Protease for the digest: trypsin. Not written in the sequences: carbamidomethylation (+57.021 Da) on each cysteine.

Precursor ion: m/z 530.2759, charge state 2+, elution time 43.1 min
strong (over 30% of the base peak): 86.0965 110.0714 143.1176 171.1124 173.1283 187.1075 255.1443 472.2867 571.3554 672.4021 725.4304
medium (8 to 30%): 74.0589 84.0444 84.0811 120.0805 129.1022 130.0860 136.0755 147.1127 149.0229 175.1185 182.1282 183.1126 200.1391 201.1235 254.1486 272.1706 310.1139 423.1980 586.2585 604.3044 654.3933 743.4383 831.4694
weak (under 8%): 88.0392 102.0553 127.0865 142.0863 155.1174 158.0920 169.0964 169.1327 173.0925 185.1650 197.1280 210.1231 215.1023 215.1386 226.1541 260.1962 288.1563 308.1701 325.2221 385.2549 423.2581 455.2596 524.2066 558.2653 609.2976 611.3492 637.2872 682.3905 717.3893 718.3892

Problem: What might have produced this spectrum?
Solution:
1. DVDGHLYIK	confident, 99%

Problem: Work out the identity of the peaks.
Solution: y1 (147.1127), y2 (260.1962), y3 (423.2581), b2 (215.1023), b5 (524.2066), b6 (637.2872), y1-H2O (129.1022), y1-NH3 (130.0860), a1 (88.0392), a2 (187.1075), a6 (609.2976), int(GHL) (308.1701), int(DGH) (310.1139), int(DGHL) (423.1980), imm K-NH3 (84.0811), imm L/I (86.0965), imm H (110.0714), imm Y (136.0755)